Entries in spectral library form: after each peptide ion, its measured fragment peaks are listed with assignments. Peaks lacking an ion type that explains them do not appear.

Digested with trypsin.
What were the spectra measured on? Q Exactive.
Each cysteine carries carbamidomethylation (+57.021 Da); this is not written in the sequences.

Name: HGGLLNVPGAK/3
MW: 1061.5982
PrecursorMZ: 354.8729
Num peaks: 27
84.081 13 imm K-NH3
86.097 71 imm L/I
87.056 18 imm N
110.072 17 imm H
129.102 20 y1-H2O
130.087 9 y1-NH3
147.113 24 y1
155.082 20 int. PG
195.088 13 b2
200.139 4 y2-H2O
218.150 13 y2
226.119 20 int. PGA
228.135 6 int. LN
234.099 5 b3-H2O
252.109 23 b3
275.171 30 y3
337.199 26 a4
365.193 69 b4
372.224 100 y4
450.283 9 a5
471.294 4 y5
478.277 33 b5
564.327 7 a6
574.309 5 b6-H2O
575.293 6 b6-NH3
585.336 4 y6
592.320 44 b6
Chance of being right: 0.99

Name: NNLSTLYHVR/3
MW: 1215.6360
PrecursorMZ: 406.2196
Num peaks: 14
72.082 100 imm V
86.097 87 imm L/I
87.056 19 a1
110.072 8 imm H
136.076 9 imm Y
175.119 9 y1
187.144 10 int. TL-CO
197.129 27 int. TL-H2O
212.066 5 b2-NH3
215.139 18 int. TL
274.187 8 y2
411.246 25 y3
574.310 39 y4
687.392 10 y5
Chance of being right: 0.99

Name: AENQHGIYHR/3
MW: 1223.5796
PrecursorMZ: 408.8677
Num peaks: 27
86.097 4 imm L/I
87.056 4 imm N
101.071 5 imm Q
102.055 26 imm E
110.072 38 imm H
136.076 4 imm Y
173.092 35 a2
175.119 28 y1
195.088 4 int. HG
201.087 10 b2
243.109 5 int. NQ
295.152 3 y2-NH3
301.130 3 int. YH
312.178 10 y2
458.216 3 y3-NH3
471.236 4 int. HGIY
475.241 37 y3
588.325 15 y4
628.322 5 y5-NH3
645.347 100 y5
765.382 4 y6-NH3
782.406 78 y6
893.438 15 y7-NH3
1007.483 7 y8-NH3
1024.510 9 y8
1135.542 17 y9-H2O
1153.551 7 y9
Chance of being right: 0.99

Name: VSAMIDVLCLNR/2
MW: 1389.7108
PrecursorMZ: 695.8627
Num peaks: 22
104.053 10 imm M
159.113 5 a2
169.097 12 b2-H2O
175.090 4 int. AM-CO
175.119 8 y1
187.108 5 b2
203.085 5 int. AM
240.134 30 b3-H2O
258.145 20 b3
290.117 8 int. SAM
360.159 4 int. MID
389.186 5 b4
402.246 4 y3
562.277 21 y4
675.361 32 y5
774.429 45 y6
872.429 5 y7-NH3
889.456 100 y7
1002.541 61 y8
1133.580 23 y9
1204.616 16 y10
1291.646 11 y11
Chance of being right: 0.99